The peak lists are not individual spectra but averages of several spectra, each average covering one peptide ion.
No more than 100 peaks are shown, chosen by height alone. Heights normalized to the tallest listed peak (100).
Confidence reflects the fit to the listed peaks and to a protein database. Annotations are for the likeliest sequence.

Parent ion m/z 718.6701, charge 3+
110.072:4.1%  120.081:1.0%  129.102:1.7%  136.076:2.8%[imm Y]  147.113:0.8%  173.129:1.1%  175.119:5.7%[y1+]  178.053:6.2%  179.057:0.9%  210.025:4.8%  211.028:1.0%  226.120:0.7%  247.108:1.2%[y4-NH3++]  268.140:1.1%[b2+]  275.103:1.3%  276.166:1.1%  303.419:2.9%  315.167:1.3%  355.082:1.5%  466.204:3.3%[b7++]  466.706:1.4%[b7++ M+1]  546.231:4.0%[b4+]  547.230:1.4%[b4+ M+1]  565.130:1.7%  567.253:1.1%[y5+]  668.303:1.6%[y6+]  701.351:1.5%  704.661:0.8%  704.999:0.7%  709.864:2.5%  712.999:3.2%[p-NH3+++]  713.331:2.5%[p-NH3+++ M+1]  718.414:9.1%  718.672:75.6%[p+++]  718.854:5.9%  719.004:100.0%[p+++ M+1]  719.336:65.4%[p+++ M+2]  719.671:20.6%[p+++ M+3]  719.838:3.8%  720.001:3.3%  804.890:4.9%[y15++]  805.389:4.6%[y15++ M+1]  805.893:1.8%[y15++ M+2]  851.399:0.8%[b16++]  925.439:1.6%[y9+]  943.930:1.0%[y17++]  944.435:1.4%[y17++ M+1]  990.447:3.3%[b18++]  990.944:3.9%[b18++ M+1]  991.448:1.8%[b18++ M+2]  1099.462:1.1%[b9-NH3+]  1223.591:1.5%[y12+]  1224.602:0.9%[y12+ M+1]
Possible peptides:
1) Q(-17.03)RYDNRDGQLGSLTGGYDR (90%)
Calculated mass: 2152.9886 Da | Matched intensity: 84% | Bonds covered: 8 of 18

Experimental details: The sample under study is from Escherichia coli. Fragmented using HCD.